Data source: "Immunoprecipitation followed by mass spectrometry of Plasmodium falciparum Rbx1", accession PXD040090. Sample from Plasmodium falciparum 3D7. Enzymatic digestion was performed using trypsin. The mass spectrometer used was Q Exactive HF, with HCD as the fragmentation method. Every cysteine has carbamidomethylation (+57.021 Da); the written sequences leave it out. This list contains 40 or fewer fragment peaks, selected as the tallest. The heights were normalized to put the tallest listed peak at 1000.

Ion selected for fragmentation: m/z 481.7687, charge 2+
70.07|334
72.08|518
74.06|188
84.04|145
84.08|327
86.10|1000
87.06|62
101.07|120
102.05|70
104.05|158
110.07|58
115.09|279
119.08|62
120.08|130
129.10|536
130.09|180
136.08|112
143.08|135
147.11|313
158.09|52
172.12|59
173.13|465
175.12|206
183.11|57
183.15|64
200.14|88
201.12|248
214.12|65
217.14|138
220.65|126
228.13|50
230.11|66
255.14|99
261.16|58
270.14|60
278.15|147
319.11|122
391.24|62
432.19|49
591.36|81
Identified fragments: 84.04 = immonium E-H2O; 84.08 = immonium K-NH3; 86.10 = immonium L/I; 87.06 = immonium N; 102.05 = immonium E; 104.05 = immonium M; 129.10 = y1-H2O; 130.09 = y1-NH3; 147.11 = y1; 230.11 = b4(2+); 278.15 = y2; 391.24 = y3; 591.36 = y5
Peptide: KENSLLMK
Confidence: very high
PTMs: none; Precursor error: -3.9 ppm; Protein match: Protein LTV1 homolog (PF3D7_0214400, O96224); Position in protein: 588-595; Species: Plasmodium falciparum; Observed mass: 961.523 Da